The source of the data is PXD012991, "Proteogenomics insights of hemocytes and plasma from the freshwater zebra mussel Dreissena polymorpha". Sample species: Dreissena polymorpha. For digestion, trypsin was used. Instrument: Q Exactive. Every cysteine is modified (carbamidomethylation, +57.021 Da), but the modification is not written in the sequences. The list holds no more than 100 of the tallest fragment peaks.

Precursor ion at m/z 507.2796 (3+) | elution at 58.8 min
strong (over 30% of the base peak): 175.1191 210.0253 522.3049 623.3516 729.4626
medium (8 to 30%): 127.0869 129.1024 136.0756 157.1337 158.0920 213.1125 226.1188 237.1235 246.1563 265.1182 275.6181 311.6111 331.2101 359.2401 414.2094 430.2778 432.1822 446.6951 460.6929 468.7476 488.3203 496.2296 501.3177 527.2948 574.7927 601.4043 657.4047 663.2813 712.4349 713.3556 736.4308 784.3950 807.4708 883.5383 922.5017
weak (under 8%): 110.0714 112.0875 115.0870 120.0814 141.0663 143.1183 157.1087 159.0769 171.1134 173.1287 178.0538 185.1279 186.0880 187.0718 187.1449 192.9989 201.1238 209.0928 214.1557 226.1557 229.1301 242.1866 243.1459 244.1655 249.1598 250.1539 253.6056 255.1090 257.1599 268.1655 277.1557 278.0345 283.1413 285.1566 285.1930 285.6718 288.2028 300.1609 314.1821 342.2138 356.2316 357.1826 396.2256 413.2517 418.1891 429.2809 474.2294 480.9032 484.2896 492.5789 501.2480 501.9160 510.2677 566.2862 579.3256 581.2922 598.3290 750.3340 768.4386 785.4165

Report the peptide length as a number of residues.
A total of 14 residues.

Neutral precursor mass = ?
That works out to 1518.817 Da: (m/z − 1.00728) × 3.

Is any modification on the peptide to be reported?
No modifications to list.

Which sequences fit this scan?
NKGNLADAITYIAR - very high, 99%

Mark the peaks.
112.0875 imm(R-NH3)
136.0756 imm(Y)
157.1087 y1-H2O
158.0920 y1-NH3
175.1191 y1
226.1188 b2-NH3
229.1301 y2-NH3
243.1459 b2
246.1563 y2
283.1413 b3-NH3
285.1566 internal-GNL
342.2138 y3-NH3
357.1826 b7++
359.2401 y3
413.2517 internal-KGNL
414.2094 b4
510.2677 b5-NH3
522.3049 y4
527.2948 b5
581.2922 b11++
598.3290 b6
623.3516 y5
713.3556 b7
736.4308 y6
784.3950 b8
807.4708 y7
922.5017 y8

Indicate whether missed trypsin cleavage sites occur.
Missed cleavage count: 1; located after K2.

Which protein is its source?
Uncharacterized protein (DPMN_045065, A0A9D4I114), residues 193 to 206.